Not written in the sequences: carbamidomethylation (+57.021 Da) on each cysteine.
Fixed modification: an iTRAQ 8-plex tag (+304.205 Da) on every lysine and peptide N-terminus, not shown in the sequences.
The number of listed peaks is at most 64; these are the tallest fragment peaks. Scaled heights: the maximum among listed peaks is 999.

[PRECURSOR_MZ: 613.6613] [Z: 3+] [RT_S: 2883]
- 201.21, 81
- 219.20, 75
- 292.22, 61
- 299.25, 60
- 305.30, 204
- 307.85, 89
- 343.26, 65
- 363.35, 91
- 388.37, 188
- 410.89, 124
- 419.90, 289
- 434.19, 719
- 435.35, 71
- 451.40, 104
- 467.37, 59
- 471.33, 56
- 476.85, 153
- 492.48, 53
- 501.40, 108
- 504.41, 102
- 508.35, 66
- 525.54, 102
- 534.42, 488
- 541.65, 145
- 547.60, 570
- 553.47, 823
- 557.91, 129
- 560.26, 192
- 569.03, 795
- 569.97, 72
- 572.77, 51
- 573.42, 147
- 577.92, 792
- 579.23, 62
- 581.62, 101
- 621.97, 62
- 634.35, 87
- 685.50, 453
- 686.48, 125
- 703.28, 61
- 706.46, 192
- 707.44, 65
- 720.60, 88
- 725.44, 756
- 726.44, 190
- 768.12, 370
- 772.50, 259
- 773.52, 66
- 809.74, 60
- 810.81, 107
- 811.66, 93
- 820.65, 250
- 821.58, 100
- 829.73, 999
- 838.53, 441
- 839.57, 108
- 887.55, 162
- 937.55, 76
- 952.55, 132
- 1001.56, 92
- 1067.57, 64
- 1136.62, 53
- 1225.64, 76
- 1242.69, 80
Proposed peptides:
1. EYQLNDSAKY: near certain, 99%
Calculated mass: 1837.9672 Da
Error: -2.8 ppm
Matched intensity: 64%
From protein: Guanine nucleotide-binding protein G(o) subunit alpha (Gnao1, P59215)
Order not fixed by the main ion series: none
Labelled peaks: 307.85 y2++ | 685.50 y3+ | 343.26 y3++ | 772.50 y4+ | 887.55 y5+ | 1001.56 y6+ | 501.40 y6++ | 557.91 y7++ | 1242.69 y8+ | 621.97 y8++ | 703.28 y9++ | 434.19 b1+ | 725.44 b3+ | 363.35 b3++ | 838.53 b4+ | 419.90 b4++ | 952.55 b5+ | 476.85 b5++ | 1067.57 b6+ | 534.42 b6++ | 577.92 b7++ | 1225.64 b8+ | 829.73 b9++ | 492.48 y6-H2O++ | 525.54 b6-H2O++ | 1136.62 b7-H2O+ | 569.03 b7-H2O++ | 820.65 b9-H2O++ or b4-H2O+ | 686.48 y3+ iso1 | 726.44 b3+ iso1 | 773.52 y4+ iso1 | 839.57 b4+ iso1

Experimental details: The sample was sourced from Rattus rattus. The sample: material: INS-1E insulinoma cells; strain: INS-1E. Protease for the digest: trypsin. Instrument and fragmentation method: LTQ Orbitrap Velos, CID. Fragments were measured at unit resolution, so match them within 0.5 m/z.